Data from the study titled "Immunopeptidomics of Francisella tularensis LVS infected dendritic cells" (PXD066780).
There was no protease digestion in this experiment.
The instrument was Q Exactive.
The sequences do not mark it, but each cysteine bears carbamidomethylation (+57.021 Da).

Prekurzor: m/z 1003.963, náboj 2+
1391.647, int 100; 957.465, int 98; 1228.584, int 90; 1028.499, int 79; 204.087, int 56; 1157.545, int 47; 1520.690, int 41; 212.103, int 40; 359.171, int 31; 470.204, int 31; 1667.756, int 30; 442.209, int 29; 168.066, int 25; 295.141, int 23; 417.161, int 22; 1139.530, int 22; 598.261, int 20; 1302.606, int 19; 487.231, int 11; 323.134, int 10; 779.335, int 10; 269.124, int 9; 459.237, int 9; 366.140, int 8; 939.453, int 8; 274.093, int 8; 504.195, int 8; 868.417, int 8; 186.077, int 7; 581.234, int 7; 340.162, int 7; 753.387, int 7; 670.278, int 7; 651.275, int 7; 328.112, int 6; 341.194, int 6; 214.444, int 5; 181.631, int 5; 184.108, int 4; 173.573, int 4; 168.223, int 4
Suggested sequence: AGPNFEYAEAPSRLSPDDA 99%
Theoretical neutral mass: 2005.9017 Da | Share of listed intensity explained: 77% | Order not fixed by the main ion series: A1-N4, P11-L14, P16-A19
Interpreted peaks:
y4	417.16
y5	504.20
y9	957.47
y10	1028.50
y11	1157.55
y12	1228.58
y13	1391.65
y14	1520.69
y15	1667.76
b4	340.16
b5	487.23
b7	779.34
y9-H2O	939.45
y11-H2O	1139.53
b4-NH3	323.13
b5-NH3	470.20
b6-H2O	598.26
a5	459.24
PN-CO internal	184.11
PN internal	212.10
GPN internal	269.12
PDD internal	328.11
PSR internal	341.19
PNF internal	359.17
PNFEY internal	651.28